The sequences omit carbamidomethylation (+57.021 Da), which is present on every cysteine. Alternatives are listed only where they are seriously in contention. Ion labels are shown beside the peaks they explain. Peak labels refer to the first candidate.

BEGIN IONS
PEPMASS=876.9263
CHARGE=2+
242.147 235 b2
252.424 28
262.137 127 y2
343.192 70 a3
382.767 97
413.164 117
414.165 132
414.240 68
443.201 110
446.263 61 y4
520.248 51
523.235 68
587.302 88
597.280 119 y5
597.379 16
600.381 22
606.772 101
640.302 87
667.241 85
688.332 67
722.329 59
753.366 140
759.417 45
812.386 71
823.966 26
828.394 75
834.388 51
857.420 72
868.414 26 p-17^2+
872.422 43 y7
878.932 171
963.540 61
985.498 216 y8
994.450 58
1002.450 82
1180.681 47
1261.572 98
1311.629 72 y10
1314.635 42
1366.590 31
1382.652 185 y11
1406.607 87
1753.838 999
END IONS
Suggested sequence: LQEAYYIFQELADK with a sodium ion in place of a proton (+21.982 Da) (unlocalised) (highly likely, 90%)
Source protein: Coatomer subunit epsilon (Cope, O89079)
Protein positions: 198-211
Protein's organism: Mus musculus
Measured neutral mass: 1751.838 Da

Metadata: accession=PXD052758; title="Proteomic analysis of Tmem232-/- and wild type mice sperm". This one is from Mus musculus. Sample conditions: material: sperm from caudal epididymis; time: 8 weeks old; multiplexed genotypes: Tmem232 knockout and wild type. Protein cleavage by trypsin. Analysis was carried out on timsTOF Pro. Processing: isotope clusters collapsed and converted to charge 1; other peaks left as measured.